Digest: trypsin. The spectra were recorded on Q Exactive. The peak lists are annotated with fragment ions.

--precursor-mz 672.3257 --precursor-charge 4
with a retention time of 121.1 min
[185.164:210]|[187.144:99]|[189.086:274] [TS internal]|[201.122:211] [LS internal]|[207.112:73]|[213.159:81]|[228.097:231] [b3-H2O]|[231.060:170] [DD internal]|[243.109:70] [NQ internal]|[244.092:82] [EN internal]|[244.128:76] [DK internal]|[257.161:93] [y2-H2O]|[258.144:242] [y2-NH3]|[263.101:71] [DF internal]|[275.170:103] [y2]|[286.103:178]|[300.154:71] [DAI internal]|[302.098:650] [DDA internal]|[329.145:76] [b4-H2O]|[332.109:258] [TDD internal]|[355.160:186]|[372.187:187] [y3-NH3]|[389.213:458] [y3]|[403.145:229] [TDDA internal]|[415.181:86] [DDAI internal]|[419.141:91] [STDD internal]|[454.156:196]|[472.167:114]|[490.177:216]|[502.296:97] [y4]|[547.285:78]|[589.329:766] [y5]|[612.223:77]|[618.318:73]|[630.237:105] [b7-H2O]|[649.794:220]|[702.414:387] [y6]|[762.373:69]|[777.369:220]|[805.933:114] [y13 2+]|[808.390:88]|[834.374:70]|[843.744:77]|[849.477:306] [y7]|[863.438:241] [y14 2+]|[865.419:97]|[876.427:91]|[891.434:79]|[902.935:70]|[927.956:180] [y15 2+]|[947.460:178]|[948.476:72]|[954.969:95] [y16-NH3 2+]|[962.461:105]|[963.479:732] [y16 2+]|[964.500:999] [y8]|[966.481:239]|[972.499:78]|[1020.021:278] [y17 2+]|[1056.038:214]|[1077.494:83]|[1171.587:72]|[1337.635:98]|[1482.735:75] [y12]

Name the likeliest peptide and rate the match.
* GTSTDDAIAEDKENFKDFLSINQK [high]

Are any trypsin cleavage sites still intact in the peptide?
Missed cleavage count: 2; located after K12 and K16.

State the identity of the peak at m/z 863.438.
m/z 863.438 corresponds to y14 2+, i.e. the last 14 residues (DKENFKDFLSINQK), charge 2+.